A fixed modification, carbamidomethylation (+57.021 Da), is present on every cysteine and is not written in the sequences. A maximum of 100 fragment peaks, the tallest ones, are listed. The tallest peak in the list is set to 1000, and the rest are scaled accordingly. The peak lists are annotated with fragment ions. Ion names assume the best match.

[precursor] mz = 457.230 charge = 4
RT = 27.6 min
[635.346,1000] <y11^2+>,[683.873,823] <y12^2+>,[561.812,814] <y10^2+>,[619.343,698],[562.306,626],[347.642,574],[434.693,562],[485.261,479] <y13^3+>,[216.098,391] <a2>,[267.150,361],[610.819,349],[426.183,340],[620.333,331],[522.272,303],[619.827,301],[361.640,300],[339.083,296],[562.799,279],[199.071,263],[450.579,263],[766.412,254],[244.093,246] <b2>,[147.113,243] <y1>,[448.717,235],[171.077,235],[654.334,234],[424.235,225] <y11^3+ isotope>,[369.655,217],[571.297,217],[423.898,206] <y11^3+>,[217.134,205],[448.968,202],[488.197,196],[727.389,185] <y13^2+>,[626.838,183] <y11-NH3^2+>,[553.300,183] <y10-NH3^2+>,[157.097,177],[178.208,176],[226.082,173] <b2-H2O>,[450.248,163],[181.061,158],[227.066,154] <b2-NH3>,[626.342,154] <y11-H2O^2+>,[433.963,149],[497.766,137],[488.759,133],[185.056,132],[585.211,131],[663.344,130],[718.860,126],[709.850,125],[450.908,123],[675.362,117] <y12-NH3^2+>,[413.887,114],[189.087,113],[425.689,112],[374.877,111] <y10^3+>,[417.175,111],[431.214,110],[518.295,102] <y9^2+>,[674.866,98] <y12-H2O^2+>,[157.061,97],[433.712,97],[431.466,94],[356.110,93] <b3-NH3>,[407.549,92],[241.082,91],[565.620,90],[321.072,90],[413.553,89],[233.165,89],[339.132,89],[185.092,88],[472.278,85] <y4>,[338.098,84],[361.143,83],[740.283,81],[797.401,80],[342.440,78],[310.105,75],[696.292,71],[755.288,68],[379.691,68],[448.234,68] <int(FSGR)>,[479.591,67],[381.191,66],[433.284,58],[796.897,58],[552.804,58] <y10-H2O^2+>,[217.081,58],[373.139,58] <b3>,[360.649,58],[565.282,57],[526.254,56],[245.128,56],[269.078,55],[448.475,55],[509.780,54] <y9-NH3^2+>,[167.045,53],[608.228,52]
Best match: NEESPFSGRGHRPLDK
Match confidence: secure, 99%
Other candidates: none close
Explained intensity: 33%
Bonds covered: 8 of 15
From protein: Fibrinogen beta chain (FGB, F6UZ87)
Observed mass: 1824.891 Da
Stretches of unproven order: N1-E2, G8-R12, P13-D15

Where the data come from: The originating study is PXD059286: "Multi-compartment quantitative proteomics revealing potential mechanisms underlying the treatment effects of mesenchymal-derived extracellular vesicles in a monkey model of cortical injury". The analysed material came from Macaca mulatta. Recorded for this sample: material: depleted plasma; health: cortical injury of primary motor cortex; time: 14 days after injury (before second infusion). enzyme=trypsin. Spectra from Orbitrap Fusion Lumos, fragmentation method HCD.